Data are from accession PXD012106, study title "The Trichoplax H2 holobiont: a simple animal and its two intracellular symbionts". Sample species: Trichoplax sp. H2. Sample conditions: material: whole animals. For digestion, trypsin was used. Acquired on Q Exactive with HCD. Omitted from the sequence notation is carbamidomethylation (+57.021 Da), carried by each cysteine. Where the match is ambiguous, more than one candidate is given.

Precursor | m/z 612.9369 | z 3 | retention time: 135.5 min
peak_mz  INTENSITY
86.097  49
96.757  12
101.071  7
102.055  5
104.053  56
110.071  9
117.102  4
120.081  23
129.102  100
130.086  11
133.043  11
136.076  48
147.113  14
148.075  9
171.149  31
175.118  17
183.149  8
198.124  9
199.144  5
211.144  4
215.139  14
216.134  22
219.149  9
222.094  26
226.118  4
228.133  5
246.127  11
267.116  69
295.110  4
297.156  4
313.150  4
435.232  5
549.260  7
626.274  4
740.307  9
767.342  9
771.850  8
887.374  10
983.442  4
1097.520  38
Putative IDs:
* MYDDSKPIFNCYQR: fairly high
Modifications: only the fixed ones; Formula: C80H117N21O25S2; Calculated monoisotopic mass: 1835.7971 Da; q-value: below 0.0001; Protein match: Glutathione S-transferase 3, mitochondrial (TRIADDRAFT_56988, B3RX45)
Peak labels: 175.118 y(1), 626.274 y(4), 887.374 y(6), 1097.520 y(8), 771.850 y(12)^2, 295.110 b(2), 740.307 b(6), 549.260 b(9)^2, 983.442 y(7)-17, 267.116 a(2), 183.149 PI-28 internal, 198.124 SK-18 internal, 211.144 PI internal, 216.134 SK internal, 86.097 imm L/I, 101.071 imm Q, 104.053 imm M, 120.081 imm F, 133.043 imm C(cam), 136.076 imm Y